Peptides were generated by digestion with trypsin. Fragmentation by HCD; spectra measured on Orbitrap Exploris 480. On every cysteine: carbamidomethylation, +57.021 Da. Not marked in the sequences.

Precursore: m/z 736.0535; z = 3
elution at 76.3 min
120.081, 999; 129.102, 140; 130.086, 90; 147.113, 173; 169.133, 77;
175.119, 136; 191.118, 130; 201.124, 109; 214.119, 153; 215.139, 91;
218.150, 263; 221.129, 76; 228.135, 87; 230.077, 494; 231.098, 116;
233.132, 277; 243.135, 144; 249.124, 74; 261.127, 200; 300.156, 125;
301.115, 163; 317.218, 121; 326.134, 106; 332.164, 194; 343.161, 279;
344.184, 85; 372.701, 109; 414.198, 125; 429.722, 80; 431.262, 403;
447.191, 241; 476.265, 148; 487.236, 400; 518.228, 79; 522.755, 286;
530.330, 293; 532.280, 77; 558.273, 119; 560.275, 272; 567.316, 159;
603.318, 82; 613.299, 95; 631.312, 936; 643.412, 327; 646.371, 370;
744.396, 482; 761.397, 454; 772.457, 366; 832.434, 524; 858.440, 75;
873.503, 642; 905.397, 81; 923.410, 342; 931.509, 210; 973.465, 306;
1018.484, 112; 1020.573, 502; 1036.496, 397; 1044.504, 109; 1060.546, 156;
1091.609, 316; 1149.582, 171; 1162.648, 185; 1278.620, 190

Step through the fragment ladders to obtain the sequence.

The precursor m/z of 736.0535 at charge 3+ translates to a neutral mass of 2205.139 Da.

For the y series, read from the C-terminus and start from water plus a proton (19.018):
y1 147.113: +128.095 = K
y2 218.150: +71.037 = A
y3 317.218: +99.068 = V
y4 431.262: +114.044 = N
y5 530.330: +99.068 = V
y6 643.412: +113.082 = L/I
y7 772.457: +129.045 = E
y8 873.503: +101.046 = T
y9 1020.573: +147.070 = F
y10 1091.609: +71.036 = A
y11 1162.648: +71.039 = A
Subtracting the last y ion from MH+: 1043.50 = unidentified residues

b ions, from the N-terminus, starting at a proton (1.007):
b2 261.127: +260.120 = a gap that could be L/I + M(+15.99), or P + Y
b3 332.164: +71.037 = A
b4 447.191: +115.027 = D
b5 560.275: +113.084 = L/I
b6 631.312: +71.037 = A
b7 744.396: +113.084 = L/I
b8 858.440: +114.044 = N
b9 973.465: +115.025 = D
b10 1044.504: +71.039 = A

Putting the steps together: (260.120 Da)ADLALNDAAAFTELVNVAK. This is not a full sequence. L = Leu or Ile.

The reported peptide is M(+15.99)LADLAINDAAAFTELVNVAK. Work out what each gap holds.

M(+15.99)L weighs 260.119, for the gap of 260.120.
The peptide's calculated mass is 2205.135 Da.

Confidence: secure
Fragment assignments: immonium F (120.081) | b6 (631.312) | y8 (873.503) | y9 (1020.573) | int(ND) (230.077) | b7 (744.396) | y4 (431.262) | y7 (772.457) | y6 (643.412) | y10 (1091.609) | b9 (973.465) | y5 (530.330) | int(IND) (343.161) | a2 (233.132) | b5 (560.275) | y2 (218.150) | b4 (447.191) | b2 (261.127) | b3 (332.164) | y11 (1162.648) | y1 (147.113) | int(NDA) (301.115) | b6-CH4SO (567.316) | int(VN) (214.119) | int(EL) (243.135) | y1-H2O (129.102) | int(AIND) (414.198) | y3 (317.218) | int(TE) (231.098) | y2-NH3 (201.124) | b10 (1044.504) | b6-H2O (613.299) | int(EL-CO) (215.139) | y1-NH3 (130.086) | int(IN) (228.135) | int(TEL) (344.184) | a6 (603.318) | a5 (532.280) | int(FT-CO) (221.129) | b8 (858.440) | int(FT) (249.124)
Looks chimeric with: EGIEHLDEILEVADGLMVAR, 3+, precursor 737.05. Ions: y1 (175.119) | b3 (300.156) | y4 (476.265) | y6 (646.371) | y7 (761.397) | y8 (832.434) | b8 (923.410) | y9 (931.509) | b9 (1036.496) | y10 (1060.546) | b10 (1149.582) | b11 (1278.620)